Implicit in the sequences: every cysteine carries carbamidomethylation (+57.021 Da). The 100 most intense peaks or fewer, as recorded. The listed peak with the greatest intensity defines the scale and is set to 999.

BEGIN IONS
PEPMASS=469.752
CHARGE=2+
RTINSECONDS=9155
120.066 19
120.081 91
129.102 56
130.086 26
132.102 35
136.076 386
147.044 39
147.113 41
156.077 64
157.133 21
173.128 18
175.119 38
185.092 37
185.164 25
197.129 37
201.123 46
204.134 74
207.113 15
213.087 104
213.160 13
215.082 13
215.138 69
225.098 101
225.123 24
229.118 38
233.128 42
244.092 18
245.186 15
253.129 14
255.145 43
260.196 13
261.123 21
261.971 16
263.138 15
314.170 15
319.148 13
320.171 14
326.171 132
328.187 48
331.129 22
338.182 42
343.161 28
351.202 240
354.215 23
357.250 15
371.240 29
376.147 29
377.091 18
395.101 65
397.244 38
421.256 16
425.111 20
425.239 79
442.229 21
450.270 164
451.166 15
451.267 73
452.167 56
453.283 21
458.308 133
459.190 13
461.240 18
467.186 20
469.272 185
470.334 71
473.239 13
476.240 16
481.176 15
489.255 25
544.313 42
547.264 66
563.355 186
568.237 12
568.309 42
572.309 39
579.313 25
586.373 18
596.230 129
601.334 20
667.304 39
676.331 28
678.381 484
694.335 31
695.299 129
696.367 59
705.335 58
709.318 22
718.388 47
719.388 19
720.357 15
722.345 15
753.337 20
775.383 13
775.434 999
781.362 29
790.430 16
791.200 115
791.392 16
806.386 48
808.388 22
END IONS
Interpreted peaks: 147.11 y1 | 204.13 y2 | 351.20 y3 | 450.27 y4 | 563.36 y5 | 678.38 y6 | 775.43 y7 | 261.12 b2 | 376.15 b3 | 129.10 y1-H2O | 130.09 y1-NH3 | 233.13 a2 | 461.24 precursor-NH3^2+ | 185.09 internal PD-CO | 185.16 internal IV-CO | 201.12 internal DI-CO | 213.09 internal PD | 213.16 internal IV | 229.12 internal DI | 326.17 internal PDI | 328.19 internal DIV | 425.24 internal PDIV | 572.31 internal PDIVF | 120.08 immonium F | 136.08 immonium Y
Best hit: YPDIVFGK
Certainty: 0.99
Modified residues: none
Matched intensity: 55%
Bond coverage: 7 of 7
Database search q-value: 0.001
Order not fixed by the main ion series: none

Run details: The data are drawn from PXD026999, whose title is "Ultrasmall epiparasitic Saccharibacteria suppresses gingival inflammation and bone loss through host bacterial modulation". The specimen is from Schaalia odontolytica. Cells grown 24 h in BHI; SDS boiling, freeze-thaw and washes to purify cell walls; mutanolysin release of cell wall proteins; FASP trypsin digestion; C18 cleanup; nanoLC-MS/MS on Orbitrap Fusion. Proteins were subjected to digestion with trypsin. The mass spectrometer was Orbitrap Fusion.